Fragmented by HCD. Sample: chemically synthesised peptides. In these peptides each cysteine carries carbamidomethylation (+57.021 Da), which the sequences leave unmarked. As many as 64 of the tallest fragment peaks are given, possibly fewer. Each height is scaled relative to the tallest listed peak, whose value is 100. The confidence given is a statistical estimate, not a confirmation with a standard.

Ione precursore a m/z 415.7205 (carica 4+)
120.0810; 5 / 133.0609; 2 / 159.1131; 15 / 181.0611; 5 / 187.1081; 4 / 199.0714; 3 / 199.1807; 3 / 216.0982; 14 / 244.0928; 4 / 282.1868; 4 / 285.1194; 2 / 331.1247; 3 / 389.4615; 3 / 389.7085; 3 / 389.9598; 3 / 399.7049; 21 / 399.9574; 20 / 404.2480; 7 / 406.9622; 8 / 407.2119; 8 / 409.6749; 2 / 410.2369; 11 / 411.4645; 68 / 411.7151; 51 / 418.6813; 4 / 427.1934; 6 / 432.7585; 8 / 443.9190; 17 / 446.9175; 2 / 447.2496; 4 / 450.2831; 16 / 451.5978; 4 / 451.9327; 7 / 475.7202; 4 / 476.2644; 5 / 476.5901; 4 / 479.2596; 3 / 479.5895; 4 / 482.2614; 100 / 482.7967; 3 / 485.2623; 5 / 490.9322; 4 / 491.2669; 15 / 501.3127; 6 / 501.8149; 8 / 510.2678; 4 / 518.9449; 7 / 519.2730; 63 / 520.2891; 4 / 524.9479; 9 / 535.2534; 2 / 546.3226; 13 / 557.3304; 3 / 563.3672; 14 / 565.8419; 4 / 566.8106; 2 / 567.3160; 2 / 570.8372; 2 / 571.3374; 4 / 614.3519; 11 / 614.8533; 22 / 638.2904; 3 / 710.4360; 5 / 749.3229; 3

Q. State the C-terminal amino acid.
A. Lysine, written K.

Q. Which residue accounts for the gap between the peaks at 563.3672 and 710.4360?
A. The spacing of 147.0688 matches phenylalanine (F), whose residue mass is 147.0684.

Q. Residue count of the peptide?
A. Length: 15 residues.

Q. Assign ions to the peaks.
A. 450.2831 (y3 +FRK); 563.3672 (y4 +L); 282.1868 (y4^2); 710.4360 (y5 +F); 404.2480 (y6^2 +P); 432.7585 (y7^2 +G); 546.3226 (y10^2 +GAV); 614.8533 (y11^2 +H); 410.2369 (y11^3); 443.9190 (y12^3 +T); 482.2614 (y13^3 +D); 524.9479 (y14^3 +Q); 216.0982 (b2 +SQ); 331.1247 (b3 +D); 285.1194 (b5^2 +TH); 427.1934 (b9^2); 475.7202 (b10^2 +P); 199.0714 (b2-17); 418.6813 (b9-17^2); 411.4645 (parent-17^4); 244.0928 (internal-QD); 120.0810 (Imm-F); 411.7151 (parent-17^4+i)

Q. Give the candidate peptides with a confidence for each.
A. SQDTHGAVGPFLFRK
Estimated probability: 99%
Also possible: none